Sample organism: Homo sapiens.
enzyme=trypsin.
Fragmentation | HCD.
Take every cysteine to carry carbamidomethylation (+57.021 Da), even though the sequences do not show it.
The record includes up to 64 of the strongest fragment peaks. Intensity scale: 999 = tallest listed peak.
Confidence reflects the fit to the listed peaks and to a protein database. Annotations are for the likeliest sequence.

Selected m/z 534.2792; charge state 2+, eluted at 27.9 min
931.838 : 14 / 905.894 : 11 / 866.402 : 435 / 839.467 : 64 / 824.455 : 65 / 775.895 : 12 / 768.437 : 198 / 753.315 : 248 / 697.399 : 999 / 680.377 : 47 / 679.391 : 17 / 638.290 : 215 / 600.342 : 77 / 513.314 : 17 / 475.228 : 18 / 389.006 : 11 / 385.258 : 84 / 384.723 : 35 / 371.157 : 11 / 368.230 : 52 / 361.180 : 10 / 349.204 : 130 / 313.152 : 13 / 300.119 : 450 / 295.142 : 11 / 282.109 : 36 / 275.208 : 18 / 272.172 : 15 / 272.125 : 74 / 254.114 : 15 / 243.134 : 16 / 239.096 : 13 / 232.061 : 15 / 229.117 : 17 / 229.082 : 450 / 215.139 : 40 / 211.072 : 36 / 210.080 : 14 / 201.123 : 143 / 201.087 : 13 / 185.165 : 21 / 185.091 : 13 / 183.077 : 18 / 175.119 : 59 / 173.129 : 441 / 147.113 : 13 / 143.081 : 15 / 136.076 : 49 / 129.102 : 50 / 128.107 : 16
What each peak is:
175.119 y1
385.258 y3
513.314 y4
600.342 y5
697.399 y6
349.204 y6 2+
768.437 y7
384.723 y7 2+
839.467 y8
229.082 b2
300.119 b3
371.157 b4
368.230 y3-NH3
679.391 y6-H2O
680.377 y6-NH3
211.072 b2-H2O
282.109 b3-H2O
201.087 a2
272.125 a3
143.081 internal AA
185.091 internal PS
295.142 internal PSQ-H2O
313.152 internal PSQ
First choice: (ac)-DAAAPSQPLR
Confidence in the match: 99%
Modified residues: acetylation on the N-terminus | Theoretical neutral mass: 1066.5407 Da | Precursor error: +2.9 ppm | Matched intensity: 60% | Bonds covered: 7 of 9 | Protein match: Cadherin-related family member 5 (CDHR5, Q9HBB8) | Protein's organism: Homo sapiens